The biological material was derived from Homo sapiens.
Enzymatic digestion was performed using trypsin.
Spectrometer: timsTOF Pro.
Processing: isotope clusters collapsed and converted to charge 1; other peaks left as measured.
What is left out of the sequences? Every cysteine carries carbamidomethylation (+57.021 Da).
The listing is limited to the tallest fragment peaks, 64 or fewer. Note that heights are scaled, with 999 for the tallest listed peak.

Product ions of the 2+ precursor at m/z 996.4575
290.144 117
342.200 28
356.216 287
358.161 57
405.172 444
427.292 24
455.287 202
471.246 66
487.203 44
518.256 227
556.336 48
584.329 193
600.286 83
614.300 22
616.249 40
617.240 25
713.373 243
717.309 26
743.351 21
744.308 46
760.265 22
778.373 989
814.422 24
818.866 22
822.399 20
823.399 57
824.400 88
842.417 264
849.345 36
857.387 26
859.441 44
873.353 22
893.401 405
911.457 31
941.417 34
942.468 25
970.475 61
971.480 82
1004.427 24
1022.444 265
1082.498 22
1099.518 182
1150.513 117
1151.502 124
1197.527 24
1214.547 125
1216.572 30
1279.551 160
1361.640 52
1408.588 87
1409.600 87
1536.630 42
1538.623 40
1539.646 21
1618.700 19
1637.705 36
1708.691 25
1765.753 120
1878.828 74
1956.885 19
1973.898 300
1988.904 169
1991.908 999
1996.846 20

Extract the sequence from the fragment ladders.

Precursor: m/z 996.4575; charge: 2+; neutral mass: 1990.900 Da.

The y ladder begins at 19.018 (water plus a proton) and is read from the C-terminus:
y2 290.144: +271.126 = maybe D + R; order not shown
y3 405.172: +115.028 = maybe D
y4 518.256: +113.084 = L/I
y6 778.373: +260.117 = maybe L/I + M(+15.99), or P + Y; order not shown
y7 893.401: +115.028 = D
y8 1022.444: +129.043 = E
y9 1150.513: +128.069 = Q
y10 1279.551: +129.038 = E
y11 1408.588: +129.037 = E
y 1765.753: +357.165 = an unread stretch
y 1878.828: +113.075 = L/I
Taking the last y ion from MH+ leaves 113.08 = L/I

The b ions, taken from the N-terminus, build up from a proton (1.007):
b 356.216: +355.209 = an unread stretch
b 455.287: +99.071 = V
b 584.329: +129.042 = E
b 713.373: +129.044 = E
b 842.417: +129.044 = E
b 970.475: +128.058 = Q
b 1099.518: +129.043 = E
b 1214.547: +115.029 = D

From b 356.216, y 1765.753 and the neutral mass: 129.05 = E

Together the steps give LLEVEEEQED[260.117 Da]L[115.028 Da][271.126 Da], with each open stretch written as its mass. L = Leu or Ile.

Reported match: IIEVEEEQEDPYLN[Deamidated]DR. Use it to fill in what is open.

The gap of 260.117 is PY, calculated 260.116.
The gap of 115.028 is N[Deamidated], calculated 115.027.
The gap of 271.126 is DR, calculated 271.128.
The whole peptide comes to 1990.901 Da, against 1990.900 measured.

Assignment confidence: 0.98
Marked peaks: 290.14 y2+; 356.22 b3+; 358.16 internal-EVE; 405.17 y3+; 427.29 a4+; 455.29 b4+; 471.25 internal-IEVE; 487.20 internal-EVEE; 518.26 y4+; 556.34 a5+; 584.33 b5+; 713.37 b6+; 778.37 y6+; 814.42 a7+; 824.40 b7-H2O+; 842.42 b7+; 893.40 y7+; 970.48 b8+; 1004.43 y8-H2O+; 1022.44 y8+; 1082.50 b9-NH3+; 1099.52 b9+; 1150.51 y9+; 1197.53 b10-NH3+; 1214.55 b10+; 1279.55 y10+; 1408.59 y11+; 1409.60 y11+ iso1; 1618.70 y13-H2O+; 1765.75 y14+; 1878.83 y15+; 1991.91 parent+